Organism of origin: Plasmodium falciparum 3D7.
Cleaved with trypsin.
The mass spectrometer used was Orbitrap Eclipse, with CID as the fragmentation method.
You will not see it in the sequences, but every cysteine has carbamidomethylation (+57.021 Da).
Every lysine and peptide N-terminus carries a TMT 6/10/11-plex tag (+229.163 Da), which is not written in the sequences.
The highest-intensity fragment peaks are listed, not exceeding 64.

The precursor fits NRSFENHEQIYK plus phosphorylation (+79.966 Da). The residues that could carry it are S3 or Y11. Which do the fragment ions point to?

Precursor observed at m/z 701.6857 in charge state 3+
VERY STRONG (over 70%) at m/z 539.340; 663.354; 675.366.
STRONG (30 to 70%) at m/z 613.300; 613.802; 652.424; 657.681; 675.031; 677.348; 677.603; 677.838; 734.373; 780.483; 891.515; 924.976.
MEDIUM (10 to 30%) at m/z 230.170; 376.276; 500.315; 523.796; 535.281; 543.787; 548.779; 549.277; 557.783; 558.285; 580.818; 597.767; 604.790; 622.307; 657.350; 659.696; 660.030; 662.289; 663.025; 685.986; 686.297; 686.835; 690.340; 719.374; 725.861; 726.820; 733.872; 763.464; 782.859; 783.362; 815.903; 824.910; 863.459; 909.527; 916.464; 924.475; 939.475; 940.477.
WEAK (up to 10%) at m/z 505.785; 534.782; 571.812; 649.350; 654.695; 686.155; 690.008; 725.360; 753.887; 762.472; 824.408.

ion(s): y(2) at 539.340, y(3) at 652.424 and y(4) at 780.483 | fits: S3 | does not fit: Y11. The modified residue is S3: NRS[+79.9663]FENHEQIYK.

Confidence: confident
Peak assignments: 230.170 = cleaved tag, 376.276 = y(1), 500.315 = b(2), 523.796 = y(6)^2, 539.340 = y(2), 548.779 = b(7)-H3PO4^2, 549.277 = b(7)-H3PO4^2 13C, 571.812 = y(7)-H2O^2, 580.818 = y(7)^2, 597.767 = b(7)^2, 613.300 = b(8)-H3PO4^2, 613.802 = b(8)-H3PO4^2 13C, 652.424 = y(3), 662.289 = b(8)^2, 733.872 = b(10)-H3PO4^2, 734.373 = b(10)-H3PO4^2 13C, 762.472 = y(4)-H2O, 780.483 = y(4), 782.859 = b(10)^2, 783.362 = b(10)^2 13C, 891.515 = y(5)-H2O, 909.527 = y(5)